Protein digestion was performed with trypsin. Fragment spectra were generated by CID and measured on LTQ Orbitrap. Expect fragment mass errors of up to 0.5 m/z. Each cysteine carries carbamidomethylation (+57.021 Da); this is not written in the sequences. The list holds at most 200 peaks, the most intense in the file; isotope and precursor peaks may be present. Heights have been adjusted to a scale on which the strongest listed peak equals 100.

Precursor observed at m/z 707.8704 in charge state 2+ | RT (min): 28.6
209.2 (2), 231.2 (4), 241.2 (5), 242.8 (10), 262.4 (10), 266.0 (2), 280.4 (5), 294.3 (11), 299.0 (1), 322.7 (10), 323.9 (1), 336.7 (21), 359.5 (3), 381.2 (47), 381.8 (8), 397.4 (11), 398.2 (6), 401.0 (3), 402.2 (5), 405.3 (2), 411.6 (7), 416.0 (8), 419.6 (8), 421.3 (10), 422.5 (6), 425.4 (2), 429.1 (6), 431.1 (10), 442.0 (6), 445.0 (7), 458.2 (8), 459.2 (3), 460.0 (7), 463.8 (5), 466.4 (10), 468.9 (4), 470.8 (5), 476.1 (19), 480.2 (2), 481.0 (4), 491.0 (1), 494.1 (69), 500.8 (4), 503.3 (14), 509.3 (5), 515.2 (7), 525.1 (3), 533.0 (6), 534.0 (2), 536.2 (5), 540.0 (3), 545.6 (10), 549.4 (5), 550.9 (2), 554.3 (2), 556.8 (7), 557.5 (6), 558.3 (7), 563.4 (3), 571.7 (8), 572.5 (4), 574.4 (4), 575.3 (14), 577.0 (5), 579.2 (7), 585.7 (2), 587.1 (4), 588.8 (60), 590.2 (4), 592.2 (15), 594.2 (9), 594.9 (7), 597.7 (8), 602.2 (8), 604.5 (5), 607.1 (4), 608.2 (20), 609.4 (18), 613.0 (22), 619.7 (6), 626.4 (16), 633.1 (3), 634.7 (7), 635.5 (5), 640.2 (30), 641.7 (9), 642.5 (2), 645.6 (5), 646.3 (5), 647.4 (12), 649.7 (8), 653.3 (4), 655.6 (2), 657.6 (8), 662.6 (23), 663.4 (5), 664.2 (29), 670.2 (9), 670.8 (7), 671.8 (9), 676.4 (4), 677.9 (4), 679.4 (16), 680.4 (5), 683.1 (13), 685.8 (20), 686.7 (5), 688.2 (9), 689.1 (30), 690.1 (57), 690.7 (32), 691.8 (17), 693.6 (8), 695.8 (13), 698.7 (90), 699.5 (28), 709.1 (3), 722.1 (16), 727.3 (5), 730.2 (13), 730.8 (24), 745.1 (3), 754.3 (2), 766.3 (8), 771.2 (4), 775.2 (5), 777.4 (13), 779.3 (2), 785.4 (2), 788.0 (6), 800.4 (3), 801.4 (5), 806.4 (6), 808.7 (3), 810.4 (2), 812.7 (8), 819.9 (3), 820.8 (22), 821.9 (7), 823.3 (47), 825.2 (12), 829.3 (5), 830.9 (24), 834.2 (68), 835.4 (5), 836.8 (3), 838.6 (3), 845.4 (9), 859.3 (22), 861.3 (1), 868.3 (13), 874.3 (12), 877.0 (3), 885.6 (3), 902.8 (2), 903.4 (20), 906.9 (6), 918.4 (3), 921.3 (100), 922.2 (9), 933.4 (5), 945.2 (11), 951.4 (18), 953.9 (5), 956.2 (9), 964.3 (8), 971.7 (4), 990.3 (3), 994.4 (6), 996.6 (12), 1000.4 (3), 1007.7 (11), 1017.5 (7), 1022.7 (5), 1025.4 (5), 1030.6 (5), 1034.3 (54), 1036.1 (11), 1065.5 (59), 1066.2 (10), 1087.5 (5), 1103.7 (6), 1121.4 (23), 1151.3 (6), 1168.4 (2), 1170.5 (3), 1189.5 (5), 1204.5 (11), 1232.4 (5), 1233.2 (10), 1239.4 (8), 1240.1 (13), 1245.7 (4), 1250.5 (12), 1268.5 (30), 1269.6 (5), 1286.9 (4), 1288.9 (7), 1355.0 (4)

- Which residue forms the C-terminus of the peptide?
  Residue: lysine (K).

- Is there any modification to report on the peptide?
  Modifications to report: none.

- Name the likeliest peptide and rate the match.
  YGENKTLDISFK
Confidence: secure

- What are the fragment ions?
  y3 (381.2), y4 (494.1), y7 (823.3), y8 (951.4), y9 (1065.5), y10(2+) (597.7), y11(2+) (626.4), b5 (592.2), b8 (921.3), b9 (1034.3), b10 (1121.4), b11 (1268.5), y8-18 (933.4), y10-18(2+) (588.8), b8-18 (903.4), b11-18 (1250.5), y4-18 or y8(2+) (476.1), parent-18(2+) (698.7), b8+i (922.2), b11+i (1269.6)

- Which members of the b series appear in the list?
  b5, b8, b9, b10 and b11.

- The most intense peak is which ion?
  The ion at m/z 921.3 is b8, corresponding to the first 8 residues (YGENKTLD), charge 1+.

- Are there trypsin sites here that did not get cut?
  After K5; 1 in total.

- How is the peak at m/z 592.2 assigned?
  That peak, m/z 592.2, is b5: the first 5 residues (YGENK), charge 1+.